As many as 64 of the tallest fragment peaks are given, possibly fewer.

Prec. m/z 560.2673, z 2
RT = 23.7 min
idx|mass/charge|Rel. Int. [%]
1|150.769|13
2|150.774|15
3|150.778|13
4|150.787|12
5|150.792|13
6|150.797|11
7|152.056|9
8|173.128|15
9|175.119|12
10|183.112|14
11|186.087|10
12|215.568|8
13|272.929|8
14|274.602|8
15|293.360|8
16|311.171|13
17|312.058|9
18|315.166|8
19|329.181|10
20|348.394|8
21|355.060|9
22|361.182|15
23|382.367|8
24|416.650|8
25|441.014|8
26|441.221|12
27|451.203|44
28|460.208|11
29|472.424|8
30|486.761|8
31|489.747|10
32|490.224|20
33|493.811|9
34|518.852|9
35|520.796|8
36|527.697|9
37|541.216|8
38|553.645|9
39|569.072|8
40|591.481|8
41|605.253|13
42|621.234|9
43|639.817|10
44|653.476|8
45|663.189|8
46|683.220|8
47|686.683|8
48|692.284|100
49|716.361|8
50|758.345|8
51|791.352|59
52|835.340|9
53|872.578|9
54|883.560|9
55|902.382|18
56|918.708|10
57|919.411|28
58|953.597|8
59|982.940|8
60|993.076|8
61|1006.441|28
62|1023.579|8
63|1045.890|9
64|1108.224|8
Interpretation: LSQVSDEGER (confidence 99%)
Molecular formula: C44H74N14O20
Calculated monoisotopic mass: 1118.5204 Da
Source protein: Uncharacterized protein (CHLRE_16g696000v5, A0A2K3CS95)
Protein's organism: Chlamydomonas reinhardtii
Residues whose order the peaks leave open: G8-E9
Peak identities:
175.119  y(1)
361.182  y(3)
490.224  y(4)
605.253  y(5)
692.284  y(6)
791.352  y(7)
919.411  y(8)
460.208  y(8)²⁺
1006.441  y(9)
329.181  b(3)
902.382  y(8)-NH3
451.203  y(8)-H2O²⁺
183.112  b(2)-H2O
311.171  b(3)-H2O
173.128  a(2)
315.166  internal SQV

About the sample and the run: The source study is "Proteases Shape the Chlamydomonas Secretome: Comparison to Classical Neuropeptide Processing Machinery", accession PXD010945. Source organism: Chlamydomonas reinhardtii. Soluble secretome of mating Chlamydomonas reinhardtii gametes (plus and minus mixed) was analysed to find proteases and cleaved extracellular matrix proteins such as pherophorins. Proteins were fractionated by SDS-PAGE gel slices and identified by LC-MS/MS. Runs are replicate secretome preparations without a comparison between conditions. Sample details: material: soluble secretome of mating gametes; extract: SDS-PAGE gel slice, tryptic digest. Proteins were digested with trypsin. Instrument of acquisition: Orbitrap Fusion.